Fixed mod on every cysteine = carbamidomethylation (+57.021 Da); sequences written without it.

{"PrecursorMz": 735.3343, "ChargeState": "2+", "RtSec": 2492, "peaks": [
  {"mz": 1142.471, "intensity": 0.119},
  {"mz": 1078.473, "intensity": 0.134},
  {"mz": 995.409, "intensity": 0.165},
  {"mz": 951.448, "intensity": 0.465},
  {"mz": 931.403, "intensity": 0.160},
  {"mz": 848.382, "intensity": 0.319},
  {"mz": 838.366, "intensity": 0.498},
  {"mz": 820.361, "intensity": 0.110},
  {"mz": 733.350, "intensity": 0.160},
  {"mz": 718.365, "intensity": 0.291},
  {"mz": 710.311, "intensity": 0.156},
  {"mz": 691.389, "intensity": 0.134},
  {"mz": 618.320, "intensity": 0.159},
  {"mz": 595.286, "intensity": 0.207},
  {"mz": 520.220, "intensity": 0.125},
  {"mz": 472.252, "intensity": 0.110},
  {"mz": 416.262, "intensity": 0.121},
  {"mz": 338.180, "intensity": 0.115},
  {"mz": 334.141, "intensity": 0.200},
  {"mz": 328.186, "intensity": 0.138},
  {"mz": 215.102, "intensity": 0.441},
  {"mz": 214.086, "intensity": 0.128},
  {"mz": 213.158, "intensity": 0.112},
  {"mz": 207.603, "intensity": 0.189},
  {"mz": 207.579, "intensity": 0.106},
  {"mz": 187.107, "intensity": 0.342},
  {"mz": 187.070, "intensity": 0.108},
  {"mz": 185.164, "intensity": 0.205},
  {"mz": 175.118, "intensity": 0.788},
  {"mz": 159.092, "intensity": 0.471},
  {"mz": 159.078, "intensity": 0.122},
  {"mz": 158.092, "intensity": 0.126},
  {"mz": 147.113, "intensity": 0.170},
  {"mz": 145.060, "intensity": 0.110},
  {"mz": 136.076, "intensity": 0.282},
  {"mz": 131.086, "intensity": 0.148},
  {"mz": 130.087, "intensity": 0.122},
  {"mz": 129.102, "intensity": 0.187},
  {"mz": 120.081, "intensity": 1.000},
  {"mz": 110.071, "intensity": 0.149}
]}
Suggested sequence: DVLFM[Oxidation]N[Deamidated]DSDLQR (confidence 99%)
Elemental formula: C61H96N16O24S
Intensity explained: 47%
Cleavages seen: 8 of 11
Precursor neutral mass: 1468.654 Da
Peaks accounted for: 120.081 [immonium F] | 175.118 [y1] | 215.102 [b2] | 187.107 [a2] | 848.382 [y7] | 185.164 [internal VL-CO] | 995.409 [y8] | 733.350 [y6] | 618.320 [y5] | 328.186 [b3] | 1078.473 [y9-CH4SO] | 158.092 [y1-NH3] | 416.262 [y3] | 1142.471 [y9] | 213.158 [internal VL]

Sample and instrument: Proteolysis was carried out with trypsin. Fragment spectra were generated by HCD and measured on Q Exactive.